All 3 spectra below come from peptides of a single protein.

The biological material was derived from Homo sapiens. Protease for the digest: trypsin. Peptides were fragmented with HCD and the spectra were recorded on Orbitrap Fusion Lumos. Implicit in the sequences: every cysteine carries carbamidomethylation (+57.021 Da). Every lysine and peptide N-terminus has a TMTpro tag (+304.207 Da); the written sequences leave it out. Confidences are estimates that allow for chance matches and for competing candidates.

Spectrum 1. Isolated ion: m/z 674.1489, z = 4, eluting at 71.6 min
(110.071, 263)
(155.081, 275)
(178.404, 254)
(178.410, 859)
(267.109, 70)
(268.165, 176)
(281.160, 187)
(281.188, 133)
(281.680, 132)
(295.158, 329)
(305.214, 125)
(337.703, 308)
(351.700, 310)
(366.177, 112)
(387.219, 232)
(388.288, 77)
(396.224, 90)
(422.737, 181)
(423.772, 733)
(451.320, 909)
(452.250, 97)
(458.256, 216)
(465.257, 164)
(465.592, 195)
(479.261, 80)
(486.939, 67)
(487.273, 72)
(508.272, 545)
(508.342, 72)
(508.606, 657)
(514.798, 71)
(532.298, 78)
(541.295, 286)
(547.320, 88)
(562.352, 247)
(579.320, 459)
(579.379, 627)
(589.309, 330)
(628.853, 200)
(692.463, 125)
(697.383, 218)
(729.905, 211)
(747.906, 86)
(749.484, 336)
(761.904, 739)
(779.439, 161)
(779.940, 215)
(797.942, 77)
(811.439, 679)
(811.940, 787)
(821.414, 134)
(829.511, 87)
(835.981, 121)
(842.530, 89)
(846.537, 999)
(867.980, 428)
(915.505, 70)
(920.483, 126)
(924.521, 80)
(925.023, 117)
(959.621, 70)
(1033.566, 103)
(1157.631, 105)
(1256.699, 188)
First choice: M(+15.99)HIAAAIEVHEVLLPGLQK
How sure: near certain
Fragment ions:
  110.071 imm(H)
  155.081 internal PG
  267.109 internal HE
  268.165 internal LPG
  281.680 y_2-NH3^2
  295.158 b_2^2
  305.214 intact tag
  351.700 b_3^2
  366.177 internal EVH
  387.219 b_4^2
  396.224 internal PGLQ
  422.737 b_5^2
  423.772 y_5^2
  451.320 y_1
  452.250 b_1
  458.256 b_6^2
  465.257 b_10^3
  465.592 b_10^3 isotope
  479.261 internal IEVH
  508.272 b_11^3
  508.606 b_11^3 isotope
  514.798 b_7^2
  541.295 b_12^3
  562.352 y_2-NH3
  579.320 b_8^2
  579.379 y_2
  589.309 b_2
  628.853 b_9^2
  692.463 y_3
  697.383 b_10^2
  749.484 y_4
  761.904 b_11^2
  811.439 b_12^2
  811.940 b_12^2 isotope
  829.511 y_5-NH3
  846.537 y_5
  867.980 b_13^2
  915.505 b_6
  924.521 b_14^2
  925.023 b_14^2 isotope
  959.621 y_6
  1157.631 b_8
  1256.699 b_9

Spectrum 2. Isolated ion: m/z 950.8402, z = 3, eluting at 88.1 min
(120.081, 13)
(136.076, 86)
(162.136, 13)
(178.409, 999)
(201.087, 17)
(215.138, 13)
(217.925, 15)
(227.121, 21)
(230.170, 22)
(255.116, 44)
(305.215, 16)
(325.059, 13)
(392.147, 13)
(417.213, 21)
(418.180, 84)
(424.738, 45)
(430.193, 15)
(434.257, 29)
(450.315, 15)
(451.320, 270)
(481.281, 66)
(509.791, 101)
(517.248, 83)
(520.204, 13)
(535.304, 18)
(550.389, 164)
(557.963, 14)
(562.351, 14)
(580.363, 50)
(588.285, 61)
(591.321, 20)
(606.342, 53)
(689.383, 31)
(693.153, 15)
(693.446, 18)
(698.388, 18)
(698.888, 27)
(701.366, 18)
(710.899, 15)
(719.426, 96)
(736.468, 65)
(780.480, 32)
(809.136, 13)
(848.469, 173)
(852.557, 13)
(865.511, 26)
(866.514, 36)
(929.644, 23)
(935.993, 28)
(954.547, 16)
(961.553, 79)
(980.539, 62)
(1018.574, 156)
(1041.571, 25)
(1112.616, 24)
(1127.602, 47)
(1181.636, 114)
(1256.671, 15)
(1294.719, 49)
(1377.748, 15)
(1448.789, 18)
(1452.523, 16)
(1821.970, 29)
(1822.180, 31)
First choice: ETAIELGYLTAEQFDEWVK
How sure: near certain
Fragment ions:
  120.081 imm(F)
  136.076 imm(Y)
  201.087 internal AE
  215.138 internal LT
  305.215 intact tag
  392.147 internal FDE
  430.193 internal TAEQ
  434.257 b_1
  451.320 y_1
  520.204 internal EQFD
  535.304 b_2
  550.389 y_2
  606.342 b_3
  719.426 b_4
  736.468 y_3
  848.469 b_5
  865.511 y_4
  961.553 b_6
  980.539 y_5
  1018.574 b_7
  1127.602 y_6
  1181.636 b_8
  1294.719 b_9
  1377.748 b_10-H2O
  1448.789 b_11-H2O

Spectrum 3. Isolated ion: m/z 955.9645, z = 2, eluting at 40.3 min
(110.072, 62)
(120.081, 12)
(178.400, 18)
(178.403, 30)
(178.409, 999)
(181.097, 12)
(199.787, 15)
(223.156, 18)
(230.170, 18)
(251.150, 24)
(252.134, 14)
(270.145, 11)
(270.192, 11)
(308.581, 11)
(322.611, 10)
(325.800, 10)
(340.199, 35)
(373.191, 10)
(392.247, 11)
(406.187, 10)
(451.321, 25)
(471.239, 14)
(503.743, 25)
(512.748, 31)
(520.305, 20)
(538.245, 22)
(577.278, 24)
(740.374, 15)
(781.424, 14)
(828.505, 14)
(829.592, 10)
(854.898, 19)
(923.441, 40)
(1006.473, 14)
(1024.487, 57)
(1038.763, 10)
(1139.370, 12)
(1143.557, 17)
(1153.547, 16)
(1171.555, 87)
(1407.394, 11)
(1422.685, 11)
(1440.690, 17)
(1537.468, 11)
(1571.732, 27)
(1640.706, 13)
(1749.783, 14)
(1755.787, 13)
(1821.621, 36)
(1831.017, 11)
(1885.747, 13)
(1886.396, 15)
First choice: SQSSNDTFPTAMHIA
How sure: near certain
Fragment ions:
  110.072 imm(H)
  120.081 imm(F)
  252.134 internal PTA-H2O
  270.145 internal PTA
  340.199 y_3
  392.247 b_1
  471.239 y_4
  520.305 b_2
  538.245 internal PTAMH
  740.374 y_7
  854.898 b_13^2
  923.441 b_6
  1006.473 b_7-H2O
  1024.487 b_7
  1143.557 a_8
  1153.547 b_8-H2O
  1171.555 b_8
  1422.685 b_11-H2O
  1440.690 b_11
  1571.732 b_12

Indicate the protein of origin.
Fumarate hydratase, mitochondrial (FH, P07954).

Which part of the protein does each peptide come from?
SQSSNDTFPTAMHIA (184-198), MHIAAAIEVHEVLLPGLQK (195-213), ETAIELGYLTAEQFDEWVK (484-502).

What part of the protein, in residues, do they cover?
49/510 residues (10%).